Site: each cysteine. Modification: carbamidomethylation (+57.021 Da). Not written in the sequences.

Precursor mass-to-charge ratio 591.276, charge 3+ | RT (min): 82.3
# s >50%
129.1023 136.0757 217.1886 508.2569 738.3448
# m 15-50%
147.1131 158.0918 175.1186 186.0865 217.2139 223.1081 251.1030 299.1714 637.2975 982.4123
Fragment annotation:
136.0757: immonium Y
738.3448: y6
508.2569: y4
158.0918: a2
637.2975: y5
186.0865: b2
982.4123: y8
251.1030: internal SY
299.1714: b3
175.1186: y1
223.1081: internal SY-28
First choice: NAISYLQDETETMTR 99%
Modifications: none; Elemental formula: C73H118N20O29S; Backbone bonds with an ion: 7 of 14; Species: Streptococcus mutans; Measured neutral mass: 1770.806 Da

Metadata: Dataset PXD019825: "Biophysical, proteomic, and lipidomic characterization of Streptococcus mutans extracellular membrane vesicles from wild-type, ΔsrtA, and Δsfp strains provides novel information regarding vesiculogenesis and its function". Species: Streptococcus mutans serotype C. Peptides were generated by digestion with trypsin. Mass spectrometer: Q Exactive HF.